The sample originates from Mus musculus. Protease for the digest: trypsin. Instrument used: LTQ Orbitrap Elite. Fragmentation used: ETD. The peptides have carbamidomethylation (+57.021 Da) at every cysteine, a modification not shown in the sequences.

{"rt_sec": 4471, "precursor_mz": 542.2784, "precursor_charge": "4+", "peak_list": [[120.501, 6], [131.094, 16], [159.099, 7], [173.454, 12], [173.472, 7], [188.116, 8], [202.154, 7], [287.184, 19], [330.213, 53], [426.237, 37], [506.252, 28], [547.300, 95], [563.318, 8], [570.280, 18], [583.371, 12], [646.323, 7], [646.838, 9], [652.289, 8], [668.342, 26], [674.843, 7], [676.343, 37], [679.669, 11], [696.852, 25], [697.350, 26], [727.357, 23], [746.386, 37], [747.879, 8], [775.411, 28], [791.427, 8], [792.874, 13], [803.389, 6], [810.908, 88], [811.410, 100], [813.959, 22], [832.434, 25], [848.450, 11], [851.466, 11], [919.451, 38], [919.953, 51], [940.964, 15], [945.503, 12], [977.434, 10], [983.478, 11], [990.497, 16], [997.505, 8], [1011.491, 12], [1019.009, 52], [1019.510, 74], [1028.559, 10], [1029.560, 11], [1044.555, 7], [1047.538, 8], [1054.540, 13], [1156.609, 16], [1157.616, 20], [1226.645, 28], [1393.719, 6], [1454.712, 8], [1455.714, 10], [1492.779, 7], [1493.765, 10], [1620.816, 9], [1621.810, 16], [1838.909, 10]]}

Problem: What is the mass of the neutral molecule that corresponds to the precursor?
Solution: Computed: 2165.084 Da. Method: (m/z − 1.00728) × 4.

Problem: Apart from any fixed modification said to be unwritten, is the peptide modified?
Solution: The answer is no.

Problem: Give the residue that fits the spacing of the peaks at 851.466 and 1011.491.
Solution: It works out to 160.025, which fits cysteine (C) with carbamidomethylation (residue mass 160.031).

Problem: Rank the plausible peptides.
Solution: IAAGRPMHCQVPGVEYPVGK
Posterior probability: 0.99
Runners-up: none found

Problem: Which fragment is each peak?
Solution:
ion	m/z
z1	131.094
z2	188.116
c2	202.154
z3	287.184
c4	330.213
c8^2	426.237
c9^2	506.252
z5	547.300
y5	563.318
c10^2	570.280
c6	583.371
c12^2	668.342
z6	676.343
c13^2	696.852
c13^2 M+1	697.350
z13^2	727.357
c14^2	746.386
z7	775.411
y7	791.427
z14^2	792.874
c15^2	810.908
c15^2 M+1	811.410
z8	832.434
y8	848.450
c8	851.466
z16^2	919.451
z16^2 M+1	919.953
c17^2	940.964
y9	945.503
z18^2	983.478
c18^2	990.497
c9	1011.491
c19^2	1019.009
c19^2 M+1	1019.510
z10	1028.559
z10+H	1029.560
z11	1156.609
z11+H	1157.616
z13+H	1454.712
z13+H M+1	1455.714
c15	1620.816
c15 M+1	1621.810
z16+H	1838.909

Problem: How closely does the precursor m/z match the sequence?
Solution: A theoretical m/z of 542.2791 puts the error at -1.3 ppm.

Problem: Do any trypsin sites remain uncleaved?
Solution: There are none.

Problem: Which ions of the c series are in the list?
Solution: c2, c4, c6, c8, c9, c10, c12, c13, c14, c15, c17, c18 and c19.